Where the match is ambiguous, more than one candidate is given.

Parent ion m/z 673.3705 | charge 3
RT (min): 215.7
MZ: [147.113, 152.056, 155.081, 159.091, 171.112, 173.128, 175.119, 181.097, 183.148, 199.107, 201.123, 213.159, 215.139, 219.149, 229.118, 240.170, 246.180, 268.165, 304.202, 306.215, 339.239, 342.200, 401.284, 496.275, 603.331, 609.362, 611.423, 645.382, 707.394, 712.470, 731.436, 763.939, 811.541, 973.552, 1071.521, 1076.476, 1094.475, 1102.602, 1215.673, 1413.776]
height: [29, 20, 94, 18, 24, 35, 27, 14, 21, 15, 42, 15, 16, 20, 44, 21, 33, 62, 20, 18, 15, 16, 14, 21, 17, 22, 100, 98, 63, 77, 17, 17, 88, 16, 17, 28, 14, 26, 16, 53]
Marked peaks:
y1: 175.119
y3: 401.284
y5: 611.423
y5++: 306.215
y6: 712.470
y7: 811.541
b9: 1094.475
b9-H2O: 1076.476
a2: 219.149
immonium W: 159.091
Peptide call: FVKWDDDSTIVTPIILR
Confidence in the match: probable, 90%
PTMs: none
Chemical formula: C94H148N22O27
Calculated mass: 2017.0884 Da
Mass error: +0.6 ppm
Share of listed intensity explained: 31%
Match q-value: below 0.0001

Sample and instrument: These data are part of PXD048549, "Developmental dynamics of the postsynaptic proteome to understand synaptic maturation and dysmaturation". Species in the dataset: Callithrix jacchus and Mus musculus. Conditions of this sample: health: normal; time: adult; extract: postsynaptic density fraction. The digesting enzyme was trypsin. Instrument and fragmentation method: Q Exactive HF-X, HCD.